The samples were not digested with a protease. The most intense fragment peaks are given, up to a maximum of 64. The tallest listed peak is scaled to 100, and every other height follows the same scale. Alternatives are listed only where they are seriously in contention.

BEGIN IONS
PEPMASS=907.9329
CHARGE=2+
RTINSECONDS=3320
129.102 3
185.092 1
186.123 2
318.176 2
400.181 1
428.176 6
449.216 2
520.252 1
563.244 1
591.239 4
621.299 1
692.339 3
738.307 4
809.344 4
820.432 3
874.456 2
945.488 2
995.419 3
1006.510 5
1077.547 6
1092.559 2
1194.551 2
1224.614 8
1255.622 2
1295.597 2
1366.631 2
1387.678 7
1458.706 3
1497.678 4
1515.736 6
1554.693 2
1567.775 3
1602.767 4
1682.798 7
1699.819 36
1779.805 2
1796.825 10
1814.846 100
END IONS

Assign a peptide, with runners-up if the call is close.
DPSGAYFAWKATAMGKN
Conf.: 99%

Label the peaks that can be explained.
185.092  a2+
186.123  int GK
318.176  y3+
400.181  a5+
428.176  b5+
449.216  y4+
520.252  y5+
563.244  a6+
591.239  b6+
621.299  y6+
692.339  y7+
738.307  b7+
809.344  b8+
820.432  y8+
995.419  b9+
1006.510  y9+
1077.547  y10+
1194.551  b11+
1224.614  y11+
1295.597  b12+
1366.631  b13+
1387.678  y12+
1458.706  y13+
1497.678  b14+
1515.736  y14+
1554.693  b15+
1602.767  y15+
1682.798  b16+
1699.819  y16+
1814.846  p+